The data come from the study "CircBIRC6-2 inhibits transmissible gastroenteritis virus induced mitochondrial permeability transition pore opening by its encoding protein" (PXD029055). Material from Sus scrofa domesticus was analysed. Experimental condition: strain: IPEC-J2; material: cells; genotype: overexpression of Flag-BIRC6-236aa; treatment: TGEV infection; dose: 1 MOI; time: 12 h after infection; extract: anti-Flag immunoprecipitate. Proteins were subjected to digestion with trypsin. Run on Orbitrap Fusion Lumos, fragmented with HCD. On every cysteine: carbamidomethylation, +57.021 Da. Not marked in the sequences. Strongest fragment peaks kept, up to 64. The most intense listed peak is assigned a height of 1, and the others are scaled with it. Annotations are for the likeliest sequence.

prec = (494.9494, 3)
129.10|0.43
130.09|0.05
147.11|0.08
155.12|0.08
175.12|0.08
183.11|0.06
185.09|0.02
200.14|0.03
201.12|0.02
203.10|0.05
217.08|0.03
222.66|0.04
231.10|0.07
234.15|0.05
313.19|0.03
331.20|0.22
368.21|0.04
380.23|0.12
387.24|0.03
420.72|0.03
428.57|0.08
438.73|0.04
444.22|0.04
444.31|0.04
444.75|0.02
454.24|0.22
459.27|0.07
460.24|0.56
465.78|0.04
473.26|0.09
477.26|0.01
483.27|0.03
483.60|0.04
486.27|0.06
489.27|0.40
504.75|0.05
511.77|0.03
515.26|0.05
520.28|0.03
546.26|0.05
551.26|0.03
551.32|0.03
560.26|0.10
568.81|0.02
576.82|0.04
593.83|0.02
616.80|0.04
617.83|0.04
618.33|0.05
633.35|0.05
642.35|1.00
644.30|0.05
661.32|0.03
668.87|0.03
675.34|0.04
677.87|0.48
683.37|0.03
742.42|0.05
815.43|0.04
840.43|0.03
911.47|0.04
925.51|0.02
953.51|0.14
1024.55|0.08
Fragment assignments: 147.11 (y1), 234.15 (y2), 331.20 (y3), 593.83 (y10++), 642.35 (y11++), 428.57 (y11+++), 677.87 (y12++), 200.14 (b2), 520.28 (b9++), 576.82 (b10++), 668.87 (b12++), 129.10 (y1-H2O), 130.09 (y1-NH3), 313.19 (y3-H2O), 633.35 (y11-H2O++), 183.11 (b2-NH3), 511.77 (b9-NH3++), 489.27 (parent-NH3+++), 185.09 (int(PS)), 203.10 (int(ET-CO)), 231.10 (int(ET))
First choice: KAPLRDETQLPSK [near certain, 99%]
Modifications: none
Formula: C64H111N19O21
Error: +4.2 ppm
Intensity explained: 54%
Cleavages seen: 7 of 12
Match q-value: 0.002
Measured neutral mass: 1481.826 Da
Residues the ladder does not order: L4-Q9